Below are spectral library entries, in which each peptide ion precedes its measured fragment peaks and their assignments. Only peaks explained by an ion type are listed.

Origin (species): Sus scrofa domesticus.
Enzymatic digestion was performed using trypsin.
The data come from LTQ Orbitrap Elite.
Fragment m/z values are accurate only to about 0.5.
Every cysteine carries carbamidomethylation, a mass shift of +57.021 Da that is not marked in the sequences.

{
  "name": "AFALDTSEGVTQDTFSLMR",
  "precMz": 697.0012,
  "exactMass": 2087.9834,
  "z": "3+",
  "ions": [[290.20, 22.5, "b3"], [419.26, 22.8, "y3"], [499.45, 18.1, "y8++"], [506.26, 83.7, "y4"], [518.34, 36.2, "b5"], [546.83, 24.3, "b11++"], [549.98, 100.0, "y9++"], [619.40, 39.5, "b6"], [653.39, 68.6, "y5"], [654.40, 17.5, "y5 13C"], [668.49, 21.6, "b13++"], [678.45, 20.4, "a7"], [709.94, 22.2, "b14-H2O++"], [726.98, 21.6, "y13-H2O++"], [735.86, 27.1, "y13++"], [777.51, 19.9, "y14-H2O++"], [783.67, 58.4, "b15-H2O++"], [792.66, 32.5, "b15++"], [844.14, 44.7, "y15++"], [869.51, 61.4, "y7"], [870.50, 24.4, "y7 13C"], [900.92, 26.5, "y16++"], [936.26, 79.4, "y17++"], [958.29, 40.3, "b18++"], [973.57, 27.1, "b10-H2O"], [991.59, 73.5, "b10"], [992.61, 25.2, "b10 13C"], [997.64, 22.9, "y8"], [1098.72, 29.0, "y9"]]
}
Estimated confidence: 99%